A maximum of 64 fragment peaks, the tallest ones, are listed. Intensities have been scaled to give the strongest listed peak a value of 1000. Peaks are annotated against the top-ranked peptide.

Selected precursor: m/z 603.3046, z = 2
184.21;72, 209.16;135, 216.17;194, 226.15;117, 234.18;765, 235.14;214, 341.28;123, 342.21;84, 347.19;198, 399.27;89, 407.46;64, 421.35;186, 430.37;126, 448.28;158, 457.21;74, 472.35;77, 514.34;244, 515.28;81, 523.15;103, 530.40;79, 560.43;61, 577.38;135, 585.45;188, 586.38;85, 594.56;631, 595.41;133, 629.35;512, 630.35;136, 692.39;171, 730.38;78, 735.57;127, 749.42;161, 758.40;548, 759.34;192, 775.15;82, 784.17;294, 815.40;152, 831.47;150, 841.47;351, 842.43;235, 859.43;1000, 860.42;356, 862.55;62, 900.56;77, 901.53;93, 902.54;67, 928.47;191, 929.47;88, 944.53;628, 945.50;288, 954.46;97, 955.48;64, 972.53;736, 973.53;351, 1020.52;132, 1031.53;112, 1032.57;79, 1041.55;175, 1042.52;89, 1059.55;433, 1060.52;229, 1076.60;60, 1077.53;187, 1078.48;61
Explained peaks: y2 (234.18) | y3 (347.19) | y4 (448.28) | y5 (577.38) | y6 (692.39) | b3 (399.27) | b4 (514.34) | b5 (629.35) | b6 (758.40) | b7 (859.43) | b8 (972.53) | b9 (1059.55) | b9^2 (530.40) | y2-H2O (216.17) | y5-NH3 (560.43) | b7-H2O (841.47) | b8-H2O (954.46) | b9-H2O (1041.55) | a6 (730.38) | a7 (831.47) | b7^2 or y4-H2O (430.37) | y9-H2O or a9 (1031.53) | precursor-H2O^2 (594.56) | b4 M+1 (515.28) | b5 M+1 (630.35) | b6 M+1 (759.34) | b7 M+1 (860.42) | b8 M+1 (973.53) | b9 M+1 (1060.52)
Putative peptide: RLEDDETLSK
Probability: 99%
Lower-ranked matches: none close
Modified residues: none
Chemical formula: C49H84N14O21
Precursor error: +0.9 ppm
Intensity explained: 63%
Measured neutral mass: 1204.595 Da
Order taken from the database: R1-E3

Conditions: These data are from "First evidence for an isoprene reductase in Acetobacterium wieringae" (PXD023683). The sample: organism: enrichment culture (Acetobacterium wieringae and Comamonas sp.); material: cells; medium: H2/bicarbonate minimal medium; treatment: no isoprene; time: 10 days. Peptides were produced with trypsin as the protease. Note that the data were acquired on Orbitrap Fusion Lumos with HCD fragmentation. Fragment tolerance: 0.5 m/z.